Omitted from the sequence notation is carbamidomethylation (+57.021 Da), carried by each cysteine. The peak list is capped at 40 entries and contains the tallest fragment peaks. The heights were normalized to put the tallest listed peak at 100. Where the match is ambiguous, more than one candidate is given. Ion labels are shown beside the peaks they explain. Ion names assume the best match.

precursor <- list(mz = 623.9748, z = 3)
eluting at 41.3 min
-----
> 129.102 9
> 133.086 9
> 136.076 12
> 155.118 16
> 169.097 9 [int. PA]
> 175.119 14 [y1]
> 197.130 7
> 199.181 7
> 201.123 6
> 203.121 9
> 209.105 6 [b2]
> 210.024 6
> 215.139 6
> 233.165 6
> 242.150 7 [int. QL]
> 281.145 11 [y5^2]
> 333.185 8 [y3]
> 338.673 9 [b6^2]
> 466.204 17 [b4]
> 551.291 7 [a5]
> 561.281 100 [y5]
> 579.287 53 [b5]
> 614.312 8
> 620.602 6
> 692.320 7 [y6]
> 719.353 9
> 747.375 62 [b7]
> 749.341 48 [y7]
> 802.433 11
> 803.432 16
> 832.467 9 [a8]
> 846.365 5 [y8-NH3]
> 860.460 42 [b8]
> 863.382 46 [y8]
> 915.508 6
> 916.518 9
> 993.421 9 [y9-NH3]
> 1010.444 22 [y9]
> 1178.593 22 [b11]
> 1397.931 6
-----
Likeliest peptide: HAEQLPALFNGMPMGTR (confident)
Modifications: none
Elemental formula: C81H128N24O23S2
Calculated mass: 1868.9026 Da
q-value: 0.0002
Precursor neutral mass: 1868.903 Da

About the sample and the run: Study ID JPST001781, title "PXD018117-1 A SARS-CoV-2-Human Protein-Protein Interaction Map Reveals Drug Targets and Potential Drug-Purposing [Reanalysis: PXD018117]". Enzymatic digestion was performed using trypsin. Analysis was carried out on Q Exactive Plus.